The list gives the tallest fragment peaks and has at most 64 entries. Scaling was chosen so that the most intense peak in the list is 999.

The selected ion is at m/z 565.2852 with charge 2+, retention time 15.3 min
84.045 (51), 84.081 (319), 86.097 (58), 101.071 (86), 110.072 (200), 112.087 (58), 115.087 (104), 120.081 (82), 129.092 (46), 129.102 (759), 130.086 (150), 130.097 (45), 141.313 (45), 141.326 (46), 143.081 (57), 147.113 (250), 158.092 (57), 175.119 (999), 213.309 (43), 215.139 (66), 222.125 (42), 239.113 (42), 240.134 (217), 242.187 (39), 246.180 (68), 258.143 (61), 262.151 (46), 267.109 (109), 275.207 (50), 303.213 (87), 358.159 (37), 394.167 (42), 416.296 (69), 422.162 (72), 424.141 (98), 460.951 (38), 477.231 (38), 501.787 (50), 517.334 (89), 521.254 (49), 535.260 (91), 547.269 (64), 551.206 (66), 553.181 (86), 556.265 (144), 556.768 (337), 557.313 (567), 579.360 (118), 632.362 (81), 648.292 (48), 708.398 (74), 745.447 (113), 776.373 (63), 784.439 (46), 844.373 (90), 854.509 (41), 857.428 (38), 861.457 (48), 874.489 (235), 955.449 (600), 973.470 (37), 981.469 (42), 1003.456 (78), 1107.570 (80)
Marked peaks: y1 175.119 | y2 303.213 | y3 416.296 | y4 579.360 | y5 708.398 | b2 143.081 | b4 422.162 | b5 551.206 | b8 955.449 | y1-17 158.092 | y8-17^2 521.254 | a2 115.087 | a4 394.167 | precursor-17^2 556.768 | imm E-18 84.045 | imm K-17 84.081 | imm L/I 86.097 | imm Q 101.071 | imm R-17 112.087
What it could be:
#1 AAQEEYIKR with a sodium ion in place of a proton (+21.982 Da) (unlocalised) (90%)
Precursor neutral mass: 1128.556 Da

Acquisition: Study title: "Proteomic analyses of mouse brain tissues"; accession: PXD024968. Origin (species): Mus musculus. Protease: trypsin. Fragmentation by HCD; spectra measured on Q Exactive HF.